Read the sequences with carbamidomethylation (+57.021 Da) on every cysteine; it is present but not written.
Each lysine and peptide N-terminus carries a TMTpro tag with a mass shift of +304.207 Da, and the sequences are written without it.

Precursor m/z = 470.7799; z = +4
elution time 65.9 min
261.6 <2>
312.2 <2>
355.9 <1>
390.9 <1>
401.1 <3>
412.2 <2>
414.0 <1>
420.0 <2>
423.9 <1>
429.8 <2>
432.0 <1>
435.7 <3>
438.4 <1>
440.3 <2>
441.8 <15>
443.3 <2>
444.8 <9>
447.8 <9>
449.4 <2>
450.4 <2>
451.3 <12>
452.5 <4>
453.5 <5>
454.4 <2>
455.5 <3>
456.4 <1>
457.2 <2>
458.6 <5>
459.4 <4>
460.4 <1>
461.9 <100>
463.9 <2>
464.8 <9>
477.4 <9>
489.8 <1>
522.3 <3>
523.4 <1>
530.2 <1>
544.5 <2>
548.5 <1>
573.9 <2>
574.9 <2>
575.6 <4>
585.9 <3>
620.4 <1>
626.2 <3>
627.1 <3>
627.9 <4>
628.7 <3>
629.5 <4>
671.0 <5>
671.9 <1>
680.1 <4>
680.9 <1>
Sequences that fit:
1. APAHHPAAISTAK (0.99)
PTMs: only the fixed ones | Chemical formula: C72[13C]14H140N20[15N]4O22 | Monoisotopic mass: 1879.0925 Da | Mass error: -1.1 ppm | Backbone bonds with an ion: 5 of 12 | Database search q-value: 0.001 | Protein match: RRP12-like protein (RRP12, Q5JTH9) | Position in protein: 274-286 | Taxon: Homo sapiens | Neutral mass: 1879.090 Da
Peak labels:
mz,ion
451.3,y1
522.3,y2
447.8,y6 2+
585.9,b9 2+
629.5,b10 2+
680.1,b11 2+
477.4,b12 3+
452.5,y1 13C

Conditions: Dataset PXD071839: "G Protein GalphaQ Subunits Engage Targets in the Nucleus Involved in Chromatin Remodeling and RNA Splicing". The sample was prepared from Homo sapiens. The sample: strain: HEK293A; material: cells; extract: streptavidin pulldown of biotinylated proteins; multiplexed conditions: Galphaq(Q209L)-TurboID, Galphaq(wild type)-TurboID, TurboID-CaaX control. The digesting enzyme was trypsin. The mass spectrometer used was Orbitrap Fusion, with CID as the fragmentation method. Fragments were measured at unit resolution, so match them within 0.5 m/z.